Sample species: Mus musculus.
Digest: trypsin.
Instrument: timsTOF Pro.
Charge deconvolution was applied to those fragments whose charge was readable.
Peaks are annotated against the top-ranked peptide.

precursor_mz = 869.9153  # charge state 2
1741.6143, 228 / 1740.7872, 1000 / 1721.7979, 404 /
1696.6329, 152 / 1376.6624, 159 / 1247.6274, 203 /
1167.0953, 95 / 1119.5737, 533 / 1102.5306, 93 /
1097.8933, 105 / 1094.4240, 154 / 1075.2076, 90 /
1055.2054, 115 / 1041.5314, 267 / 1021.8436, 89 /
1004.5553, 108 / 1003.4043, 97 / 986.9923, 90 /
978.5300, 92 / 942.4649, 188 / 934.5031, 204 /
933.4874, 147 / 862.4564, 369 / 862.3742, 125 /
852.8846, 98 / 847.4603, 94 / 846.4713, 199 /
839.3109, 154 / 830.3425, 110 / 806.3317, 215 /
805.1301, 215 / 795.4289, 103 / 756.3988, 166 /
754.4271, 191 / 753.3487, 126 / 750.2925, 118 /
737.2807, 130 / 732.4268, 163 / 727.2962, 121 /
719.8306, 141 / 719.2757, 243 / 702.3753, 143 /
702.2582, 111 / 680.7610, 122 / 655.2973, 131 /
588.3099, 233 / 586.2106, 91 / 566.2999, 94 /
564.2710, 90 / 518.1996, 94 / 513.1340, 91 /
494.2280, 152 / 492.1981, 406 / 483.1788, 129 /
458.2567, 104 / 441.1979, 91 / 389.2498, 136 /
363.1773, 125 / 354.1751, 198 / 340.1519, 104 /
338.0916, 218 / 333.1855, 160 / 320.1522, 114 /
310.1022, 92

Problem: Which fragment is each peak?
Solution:
732.4268  y7
846.4713  y8
933.4874  y9
1004.5553  y10
1119.5737  y11
1247.6274  y12
1376.6624  y13
806.3317  b7
1094.4240  b10
458.2567  y4-NH3
1102.5306  y11-NH3

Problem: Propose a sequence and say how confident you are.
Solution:
- FSQEQDASNSLGSLQK [99%]

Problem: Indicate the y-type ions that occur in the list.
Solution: y7, y8, y9, y10, y11, y12 and y13.

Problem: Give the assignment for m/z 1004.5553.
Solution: The ion y10 gives the peak at m/z 1004.5553; it corresponds to the last 10 residues (ASNSLGSLQK), charge 1+.

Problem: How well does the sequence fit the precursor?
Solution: The theoretical m/z is 869.9158, which gives an error of -0.5 ppm.

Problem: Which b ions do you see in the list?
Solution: b7 and b10.